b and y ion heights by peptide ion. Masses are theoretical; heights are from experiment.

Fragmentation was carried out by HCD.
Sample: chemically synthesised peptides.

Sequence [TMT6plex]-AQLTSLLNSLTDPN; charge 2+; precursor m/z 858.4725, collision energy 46
133.061 14 y1
230.114 100 y2
301.207 28 b1
345.140 5 y3
429.266 63 b2
542.350 32 b3
643.398 30 b4
730.430 48 b5
843.514 18 b6
956.598 7 b7
1070.641 3 b8

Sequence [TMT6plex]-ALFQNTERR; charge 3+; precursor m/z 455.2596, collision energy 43
166.114 28 y2++
175.119 57 y1
230.635 2 y3++
281.159 2 y4++
301.207 82 b1
331.220 6 y2
338.180 2 y5++
402.210 2 y6++
414.291 100 b2
460.263 1 y3
475.744 4 y7++
532.286 5 y8++
561.360 21 b3
595.330 2 b8++
675.353 1 y5
689.418 5 b4
803.461 2 b5

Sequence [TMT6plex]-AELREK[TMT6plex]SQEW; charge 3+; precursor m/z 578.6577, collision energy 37
205.097 22 y1
301.207 28 b1
334.140 3 y2
350.221 8 b4++
430.250 100 b2
543.334 28 b3
593.371 6 b6++
596.320 6 y7++
636.887 11 b7++
652.862 53 y8++
700.917 3 b8++
717.383 6 y9++
765.438 6 b9++
828.478 11 b5
906.488 8 y5
1035.531 8 y6
1191.632 3 y7

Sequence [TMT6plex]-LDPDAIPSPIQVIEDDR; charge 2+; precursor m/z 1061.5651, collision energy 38
175.119 30 y1
290.146 42 y2
343.254 20 b1
405.173 9 y3
458.281 100 b2
534.215 3 y4
555.334 2 b3
647.299 5 y5
670.361 51 b4
741.398 35 b5
746.368 4 y6
854.482 22 b6
874.427 3 y7
987.511 1 y8
1038.567 5 b8
1084.563 6 y9
1171.595 3 y10
1248.704 1 b10
1268.648 34 y11
1376.762 1 b11
1381.732 4 y12
1452.769 24 y13
1567.796 2 y14
1664.849 28 y15
1779.876 1 y16

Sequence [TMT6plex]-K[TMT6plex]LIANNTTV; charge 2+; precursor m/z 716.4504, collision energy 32
219.134 12 y2
320.182 2 y3
442.820 13 b4++
499.842 22 b5++
556.863 65 b6++
587.428 8 b1
607.387 100 b7++
619.305 1 y6
657.911 60 b8++
700.512 7 b2
813.596 11 b3
884.633 7 b4
998.676 6 b5
1112.719 6 b6
1213.767 3 b7

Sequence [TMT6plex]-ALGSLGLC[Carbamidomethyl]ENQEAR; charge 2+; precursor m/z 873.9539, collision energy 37
175.119 54 y1
246.156 49 y2
301.207 100 b1
375.199 6 y3
414.291 41 b2
471.313 31 b3
503.257 9 y4
558.345 47 b4
617.300 36 y5
671.429 25 b5
728.450 61 b6
746.343 10 y6
841.534 38 b7
906.373 15 y7
1001.565 15 b8
1019.457 8 y8
1076.479 32 y9
1130.608 12 b9
1189.563 14 y10
1244.651 7 b10
1276.595 15 y11
1333.616 42 y12
1372.709 4 b11
1446.701 33 y13
1501.752 7 b12
1572.789 11 b13

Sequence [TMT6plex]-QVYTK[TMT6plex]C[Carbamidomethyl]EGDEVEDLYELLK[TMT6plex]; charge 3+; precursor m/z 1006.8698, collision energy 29
358.229 30 b1
376.276 70 y1
457.297 20 b2
489.360 50 y2
602.444 40 y3
620.361 10 b3
684.373 30 b7++
712.884 10 b8++
731.486 40 y4
770.398 100 b9++
834.919 60 b10++
884.453 40 b11++
894.550 40 y5
948.974 40 b12++
1063.030 50 b14++
1122.661 30 y7
1144.562 30 b15++
1209.083 50 b16++
1251.703 30 y8
1265.625 20 b17++
1281.656 30 y17++
1322.167 20 b18++
1331.190 30 y18++
1350.772 10 y9
1479.814 30 y10

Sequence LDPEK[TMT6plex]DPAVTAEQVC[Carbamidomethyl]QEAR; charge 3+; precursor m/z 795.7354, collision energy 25
175.119 12 y1
229.118 15 b2
246.156 13 y2
375.199 7 y3
503.257 12 y4
512.779 7 b7++
548.298 41 b8++
596.275 13 y10++
597.832 80 b9++
645.809 8 y11++
648.356 33 b10++
663.288 63 y5
683.874 26 b11++
729.854 44 y13++
748.396 41 b12++
762.356 39 y6
812.425 33 b13++
861.959 18 b14++
890.415 47 y7
927.498 43 b6
965.996 8 y15++
1019.457 61 y8
1070.525 11 b17++
1079.044 31 y17++
1090.495 42 y9
1095.588 13 b8
1191.542 100 y10
1194.657 18 b9
1290.611 22 y11
1458.701 7 y13

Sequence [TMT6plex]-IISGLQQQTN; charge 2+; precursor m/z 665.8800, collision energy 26
133.061 12 y1
234.108 31 y2
343.254 6 b1
362.167 9 y3
456.338 12 b2
490.226 6 y4
543.370 6 b3
618.284 2 y5
713.476 69 b5
841.534 100 b6
875.422 1 y8
969.593 65 b7
1097.652 50 b8
1198.699 3 b9

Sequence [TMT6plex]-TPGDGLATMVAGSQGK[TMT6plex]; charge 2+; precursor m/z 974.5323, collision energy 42
331.218 100 b1
376.276 39 y1
433.297 53 y2
485.292 6 b3
561.356 19 y3
600.319 65 b4
648.388 18 y4
657.341 31 b5
705.409 28 y5
770.425 23 b6
776.446 34 y6
841.462 22 b7
875.515 13 y7
942.509 14 b8
1006.555 7 y8
1073.550 9 b9
1107.603 6 y9
1172.618 3 b10
1178.640 3 y10

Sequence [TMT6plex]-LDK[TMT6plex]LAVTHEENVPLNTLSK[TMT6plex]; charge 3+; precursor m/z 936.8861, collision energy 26
343.254 7 b1
376.276 21 y1
458.281 11 b2
463.308 19 y2
464.815 2 b4++
500.334 7 b5++
501.313 3 y7++
549.868 8 b6++
576.392 9 y3
600.392 11 b7++
668.921 18 b8++
677.440 9 y4
733.443 27 b9++
791.482 13 y5
797.964 25 b10++
815.539 3 b3
854.985 76 b11++
904.520 74 b12++
905.499 13 y14++
999.660 6 b5
1001.619 100 y7
1009.588 2 b14++
1066.609 2 b15++
1098.729 12 b6
1100.688 7 y8
1199.776 7 b7
1214.731 5 y9
1343.773 6 y10
1472.816 3 y11
1708.963 3 b11

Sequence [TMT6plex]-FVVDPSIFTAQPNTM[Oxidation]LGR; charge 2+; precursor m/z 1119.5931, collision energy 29
175.119 2 y1
345.224 1 y3
377.239 15 b1
476.307 20 b2
575.375 16 b3
690.402 100 b4
804.403 6 y7
874.487 3 b6
932.462 2 y8
987.571 6 b7
1003.499 2 y9
1104.547 3 y10
1134.640 3 b8
1235.687 2 b9
1251.615 5 y11
1306.724 3 b10
1364.699 1 y12
1434.783 9 b11
1451.731 1 y13
1548.784 43 y14
1663.811 7 y15
1762.879 4 y16
1861.948 2 y17